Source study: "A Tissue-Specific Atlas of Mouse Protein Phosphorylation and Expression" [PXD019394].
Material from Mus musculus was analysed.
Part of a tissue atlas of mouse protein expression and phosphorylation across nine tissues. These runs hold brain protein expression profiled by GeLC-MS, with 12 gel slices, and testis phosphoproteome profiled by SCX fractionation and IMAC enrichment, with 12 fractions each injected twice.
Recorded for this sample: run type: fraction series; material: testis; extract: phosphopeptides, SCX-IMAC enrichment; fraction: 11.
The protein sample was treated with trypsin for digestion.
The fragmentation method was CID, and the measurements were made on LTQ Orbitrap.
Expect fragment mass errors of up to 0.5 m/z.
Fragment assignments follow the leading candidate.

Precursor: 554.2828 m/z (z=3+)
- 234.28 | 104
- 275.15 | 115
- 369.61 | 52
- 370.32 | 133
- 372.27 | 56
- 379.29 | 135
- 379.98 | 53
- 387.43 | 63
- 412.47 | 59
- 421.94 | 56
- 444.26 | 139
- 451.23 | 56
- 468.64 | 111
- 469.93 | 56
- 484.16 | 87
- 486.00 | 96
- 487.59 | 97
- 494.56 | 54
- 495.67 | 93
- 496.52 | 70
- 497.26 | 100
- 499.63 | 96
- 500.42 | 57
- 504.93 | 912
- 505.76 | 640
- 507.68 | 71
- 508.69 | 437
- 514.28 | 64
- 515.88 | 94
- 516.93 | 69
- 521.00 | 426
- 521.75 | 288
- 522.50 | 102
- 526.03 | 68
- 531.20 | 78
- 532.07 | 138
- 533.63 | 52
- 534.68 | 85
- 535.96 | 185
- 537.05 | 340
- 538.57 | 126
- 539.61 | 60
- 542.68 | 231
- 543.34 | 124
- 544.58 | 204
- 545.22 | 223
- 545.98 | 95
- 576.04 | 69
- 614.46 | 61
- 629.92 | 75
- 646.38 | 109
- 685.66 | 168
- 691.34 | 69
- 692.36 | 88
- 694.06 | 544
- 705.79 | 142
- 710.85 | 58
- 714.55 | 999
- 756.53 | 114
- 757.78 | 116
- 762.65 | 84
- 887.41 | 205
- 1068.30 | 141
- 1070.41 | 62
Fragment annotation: 234.28 = y2, 275.15 = b2, 444.26 = y9++, 486.00 = b8++, 504.93 = y5, 508.69 = y10++ or y14+++, 543.34 = b9++, 614.46 = b11++, 629.92 = y12++, 646.38 = b5, 691.34 = y7, 694.06 = y13++, 714.55 = b13++, 757.78 = b14++, 762.65 = y14++, 887.41 = y9
Rank 1: HHKDKQPVDAAAESK [very strong]
Elemental formula: C70H113N23O24 | Calculated monoisotopic mass: 1659.8329 Da | Error: -3.8 ppm | Explained intensity: 41% | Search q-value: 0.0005 | Protein's organism: Mus musculus | Precursor neutral mass: 1659.827 Da | Residues whose order the peaks leave open: D4-K5, P7-V8, A12-E13